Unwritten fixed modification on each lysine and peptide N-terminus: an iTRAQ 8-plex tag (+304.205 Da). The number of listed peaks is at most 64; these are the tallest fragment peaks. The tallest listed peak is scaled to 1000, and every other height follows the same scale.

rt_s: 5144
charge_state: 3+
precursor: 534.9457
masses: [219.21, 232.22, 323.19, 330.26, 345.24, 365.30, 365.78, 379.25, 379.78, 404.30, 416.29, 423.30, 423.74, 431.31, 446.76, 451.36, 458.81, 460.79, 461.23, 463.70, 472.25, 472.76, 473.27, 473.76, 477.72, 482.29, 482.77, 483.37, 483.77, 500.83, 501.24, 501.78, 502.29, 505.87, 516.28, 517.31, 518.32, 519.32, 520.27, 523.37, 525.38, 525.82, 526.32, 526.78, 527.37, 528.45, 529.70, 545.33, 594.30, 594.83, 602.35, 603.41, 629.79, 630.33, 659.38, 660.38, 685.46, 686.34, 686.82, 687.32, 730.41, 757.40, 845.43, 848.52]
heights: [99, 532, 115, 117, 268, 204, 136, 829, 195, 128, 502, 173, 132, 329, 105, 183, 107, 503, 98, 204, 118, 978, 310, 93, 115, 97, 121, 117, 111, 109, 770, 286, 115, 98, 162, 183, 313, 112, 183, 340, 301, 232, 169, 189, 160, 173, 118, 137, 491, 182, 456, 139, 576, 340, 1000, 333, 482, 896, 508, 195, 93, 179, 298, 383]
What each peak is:
mz,ion
232.22,y2
345.24,y3
416.29,y4
545.33,y5
602.35,y6
659.38,y7
330.26,y7²⁺
379.78,y8²⁺
404.30,b1
518.32,b2
730.41,b4
845.43,b5
472.76,b6²⁺
501.24,b7²⁺
594.30,b9²⁺
629.79,b10²⁺
686.34,b11²⁺
519.32,b2 13C
603.41,y6 13C
660.38,y7 13C
Possible peptides:
1. VNPDDVGGEALGR (very high)
Modifications: only the fixed ones
Calculated monoisotopic mass: 1601.8316 Da
Precursor mass error: -10.2 ppm
Bonds covered: 10 of 12
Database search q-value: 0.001
Measured neutral mass: 1601.815 Da

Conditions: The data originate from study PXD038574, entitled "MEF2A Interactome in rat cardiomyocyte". Biological source: Rattus norvegicus. Sample conditions: strain: Sprague Dawley; material: primary neonatal cardiomyocytes; treatment: anti-Flag immunoprecipitation; medium: DMEM/F12 with 10% fetal bovine serum; mixed conditions: 3 Flag-MEF2A transfected and 3 non-transfected control IPs. Cleaved with trypsin. Instrument = Orbitrap Fusion; fragmentation = CID. Fragment masses are of low resolution, good to about 0.5 m/z.